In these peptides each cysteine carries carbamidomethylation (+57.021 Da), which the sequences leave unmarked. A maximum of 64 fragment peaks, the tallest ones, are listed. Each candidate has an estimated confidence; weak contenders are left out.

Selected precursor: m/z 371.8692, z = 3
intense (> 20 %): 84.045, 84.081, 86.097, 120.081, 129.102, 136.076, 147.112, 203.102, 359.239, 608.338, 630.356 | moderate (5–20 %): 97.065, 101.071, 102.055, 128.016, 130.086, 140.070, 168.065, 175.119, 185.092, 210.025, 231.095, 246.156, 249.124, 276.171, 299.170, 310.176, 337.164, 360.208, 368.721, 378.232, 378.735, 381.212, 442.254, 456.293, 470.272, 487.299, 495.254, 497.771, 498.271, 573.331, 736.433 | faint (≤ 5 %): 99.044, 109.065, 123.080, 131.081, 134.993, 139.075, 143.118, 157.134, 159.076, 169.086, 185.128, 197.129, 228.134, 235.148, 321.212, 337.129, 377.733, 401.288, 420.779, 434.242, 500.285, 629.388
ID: TEFKLNAYK (99%)
Modified residues: none | Elemental formula: C52H80N12O15 | Calculated mass: 1112.5866 Da | Explained intensity: 68% | Organism: Homo sapiens
Ions assigned: imm(E-H2O) = 84.045, imm(K-NH3) = 84.081, imm(L/I) = 86.097, imm(E) = 102.055, imm(F) = 120.081, y1-H2O+ = 129.102, y1-NH3+ = 130.086, imm(Y) = 136.076, y1+ = 147.112, a2+ = 203.102, internal LN = 228.134, b2+ = 231.095, internal FK = 276.171, internal LNA = 299.170, y2+ = 310.176, y6-NH3++ = 360.208, y6++ = 368.721, y3+ = 381.212, y7++ = 442.254, y4+ = 495.254, y8-H2O++ = 497.771, y8-H2O++ iso1 = 498.271, y5+ = 608.338, y6+ = 736.433

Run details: Biological source: Homo sapiens. Experimental condition: material: lung tissue; clinical group: adjacent non-malignant lung tissue; method: nanoLC-MS/MS, Q Exactive Plus, data-dependent, label-free. Digested with trypsin. For these spectra the fragmentation method was HCD.